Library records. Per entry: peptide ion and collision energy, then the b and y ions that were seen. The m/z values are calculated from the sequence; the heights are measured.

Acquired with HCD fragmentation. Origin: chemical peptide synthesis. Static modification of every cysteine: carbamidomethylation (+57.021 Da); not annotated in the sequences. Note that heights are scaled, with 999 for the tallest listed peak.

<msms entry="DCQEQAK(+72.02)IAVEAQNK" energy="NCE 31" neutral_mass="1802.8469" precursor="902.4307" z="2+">
<peakList>
<p mz="147.113" intensity="238" ion="y1"/>
<p mz="261.156" intensity="520" ion="y2"/>
<p mz="389.214" intensity="172" ion="y3"/>
<p mz="460.251" intensity="639" ion="y4"/>
<p mz="536.803" intensity="70" ion="y9(2+)"/>
<p mz="589.294" intensity="843" ion="y5"/>
<p mz="672.809" intensity="177" ion="b11(2+)"/>
<p mz="688.362" intensity="441" ion="y6"/>
<p mz="759.400" intensity="999" ion="y7"/>
<p mz="872.484" intensity="805" ion="y8"/>
<p mz="1072.600" intensity="368" ion="y9"/>
<p mz="1143.637" intensity="307" ion="y10"/>
<p mz="1215.567" intensity="93" ion="b10"/>
<p mz="1271.695" intensity="157" ion="y11"/>
<p mz="1400.738" intensity="77" ion="y12"/>
</peakList>
</msms>

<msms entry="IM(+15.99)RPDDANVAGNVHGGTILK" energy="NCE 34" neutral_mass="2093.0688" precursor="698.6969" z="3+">
<peakList>
<p mz="147.113" intensity="811" ion="y1"/>
<p mz="260.197" intensity="236" ion="y2"/>
<p mz="261.127" intensity="131" ion="b2"/>
<p mz="363.219" intensity="350" ion="y7(2+)"/>
<p mz="408.189" intensity="117" ion="b7(2+)"/>
<p mz="412.753" intensity="112" ion="y8(2+)"/>
<p mz="465.211" intensity="603" ion="b8(2+)"/>
<p mz="498.285" intensity="141" ion="y10(2+)"/>
<p mz="514.745" intensity="177" ion="b9(2+)"/>
<p mz="533.804" intensity="144" ion="y11(2+)"/>
<p mz="550.264" intensity="88" ion="b10(2+)"/>
<p mz="588.372" intensity="407" ion="y6"/>
<p mz="629.308" intensity="148" ion="b5"/>
<p mz="725.430" intensity="620" ion="y7"/>
<p mz="744.334" intensity="128" ion="b6"/>
<p mz="753.860" intensity="102" ion="b14(2+)"/>
<p mz="810.881" intensity="121" ion="b16(2+)"/>
<p mz="815.372" intensity="282" ion="b7"/>
<p mz="824.499" intensity="174" ion="y8"/>
<p mz="861.405" intensity="307" ion="b17(2+)"/>
<p mz="917.947" intensity="110" ion="b18(2+)"/>
<p mz="929.415" intensity="999" ion="b8"/>
<p mz="974.489" intensity="457" ion="b19(2+)"/>
<p mz="995.563" intensity="665" ion="y10"/>
<p mz="1028.483" intensity="178" ion="b9"/>
<p mz="1066.600" intensity="776" ion="y11"/>
<p mz="1099.520" intensity="133" ion="b10"/>
<p mz="1156.542" intensity="134" ion="b11"/>
<p mz="1270.584" intensity="176" ion="b12"/>
<p mz="1369.653" intensity="183" ion="b13"/>
</peakList>
</msms>

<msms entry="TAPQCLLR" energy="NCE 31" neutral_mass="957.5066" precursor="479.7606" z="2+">
<peakList>
<p mz="173.092" intensity="170" ion="b2"/>
<p mz="175.119" intensity="81" ion="y1"/>
<p mz="270.145" intensity="5" ion="b3"/>
<p mz="288.203" intensity="23" ion="y2"/>
<p mz="345.192" intensity="24" ion="y5(2+)"/>
<p mz="393.718" intensity="999" ion="y6(2+)"/>
<p mz="401.287" intensity="45" ion="y3"/>
<p mz="429.237" intensity="40" ion="y7(2+)"/>
<p mz="561.318" intensity="292" ion="y4"/>
<p mz="689.376" intensity="232" ion="y5"/>
<p mz="786.429" intensity="492" ion="y6"/>
<p mz="857.466" intensity="1" ion="y7"/>
</peakList>
</msms>

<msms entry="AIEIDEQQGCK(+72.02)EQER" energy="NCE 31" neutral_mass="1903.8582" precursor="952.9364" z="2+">
<peakList>
<p mz="175.119" intensity="739" ion="y1"/>
<p mz="185.128" intensity="999" ion="b2"/>
<p mz="304.162" intensity="232" ion="y2"/>
<p mz="314.171" intensity="807" ion="b3"/>
<p mz="427.255" intensity="150" ion="b4"/>
<p mz="432.220" intensity="502" ion="y3"/>
<p mz="489.719" intensity="35" ion="y7(2+)"/>
<p mz="561.263" intensity="334" ion="y4"/>
<p mz="671.325" intensity="161" ion="b6"/>
<p mz="761.379" intensity="232" ion="y5"/>
<p mz="799.383" intensity="71" ion="b7"/>
<p mz="921.409" intensity="21" ion="y6"/>
<p mz="927.442" intensity="57" ion="b8"/>
<p mz="978.431" intensity="229" ion="y7"/>
<p mz="1144.494" intensity="15" ion="b10"/>
</peakList>
</msms>

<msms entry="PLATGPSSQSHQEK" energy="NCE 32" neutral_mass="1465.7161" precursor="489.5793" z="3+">
<peakList>
<p mz="147.113" intensity="370" ion="y1"/>
<p mz="211.144" intensity="593" ion="b2"/>
<p mz="276.155" intensity="401" ion="y2"/>
<p mz="282.181" intensity="195" ion="b3"/>
<p mz="314.656" intensity="63" ion="y5(2+)"/>
<p mz="378.685" intensity="13" ion="y6(2+)"/>
<p mz="383.229" intensity="29" ion="b4"/>
<p mz="404.214" intensity="204" ion="y3"/>
<p mz="422.201" intensity="269" ion="y7(2+)"/>
<p mz="440.250" intensity="461" ion="b5"/>
<p mz="465.717" intensity="38" ion="y8(2+)"/>
<p mz="514.244" intensity="588" ion="y9(2+)"/>
<p mz="541.273" intensity="242" ion="y4"/>
<p mz="542.755" intensity="999" ion="y10(2+)"/>
<p mz="593.278" intensity="591" ion="y11(2+)"/>
<p mz="596.291" intensity="12" ion="b12(2+)"/>
<p mz="624.335" intensity="63" ion="b7"/>
<p mz="628.305" intensity="285" ion="y5"/>
<p mz="628.797" intensity="275" ion="y12(2+)"/>
<p mz="685.339" intensity="94" ion="y13(2+)"/>
<p mz="756.363" intensity="111" ion="y6"/>
<p mz="839.426" intensity="21" ion="b9"/>
<p mz="843.396" intensity="171" ion="y7"/>
<p mz="930.428" intensity="280" ion="y8"/>
<p mz="1027.480" intensity="213" ion="y9"/>
<p mz="1084.502" intensity="268" ion="y10"/>
</peakList>
</msms>

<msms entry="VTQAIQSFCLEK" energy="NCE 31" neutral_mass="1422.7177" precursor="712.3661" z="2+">
<peakList>
<p mz="147.113" intensity="999" ion="y1"/>
<p mz="276.155" intensity="66" ion="y2"/>
<p mz="329.182" intensity="525" ion="b3"/>
<p mz="389.239" intensity="47" ion="y3"/>
<p mz="392.189" intensity="10" ion="y6(2+)"/>
<p mz="400.219" intensity="226" ion="b4"/>
<p mz="456.218" intensity="110" ion="y7(2+)"/>
<p mz="549.270" intensity="146" ion="y4"/>
<p mz="662.832" intensity="29" ion="y11(2+)"/>
<p mz="696.339" intensity="103" ion="y5"/>
<p mz="783.371" intensity="274" ion="y6"/>
<p mz="911.429" intensity="103" ion="y7"/>
<p mz="1024.513" intensity="130" ion="y8"/>
<p mz="1035.493" intensity="15" ion="b9"/>
<p mz="1095.550" intensity="161" ion="y9"/>
<p mz="1223.609" intensity="65" ion="y10"/>
</peakList>
</msms>